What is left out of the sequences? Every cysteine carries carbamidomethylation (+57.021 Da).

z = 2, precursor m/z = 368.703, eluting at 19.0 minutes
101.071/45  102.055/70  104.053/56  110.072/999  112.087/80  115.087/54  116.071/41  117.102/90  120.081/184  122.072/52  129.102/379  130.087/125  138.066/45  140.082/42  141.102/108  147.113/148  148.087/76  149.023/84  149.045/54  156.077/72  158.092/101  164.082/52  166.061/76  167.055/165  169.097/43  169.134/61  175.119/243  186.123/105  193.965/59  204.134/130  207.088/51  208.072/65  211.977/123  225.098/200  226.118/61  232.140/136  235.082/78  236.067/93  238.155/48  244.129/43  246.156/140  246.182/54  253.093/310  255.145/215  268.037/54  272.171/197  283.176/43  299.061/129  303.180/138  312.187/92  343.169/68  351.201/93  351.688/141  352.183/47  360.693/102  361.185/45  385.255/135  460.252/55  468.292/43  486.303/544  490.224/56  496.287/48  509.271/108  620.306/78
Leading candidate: VQSAFGK (highly likely, 90%)
Mods: none
Elemental formula: C33H53N9O10
Calculated mass: 735.3915 Da
Explained intensity: 18%
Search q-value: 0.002
Precursor neutral mass: 735.391 Da
Interpreted peaks: 101.071: imm. Q; 120.081: imm. F; 129.102: y1-H2O; 130.087: y1-NH3; 147.113: y1; 186.123: y2-H2O; 204.134: y2; 351.201: y3; 509.271: y5; 620.306: y6-NH3

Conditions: The protease here was trypsin. Data were collected with HCD fragmentation on Q Exactive HF.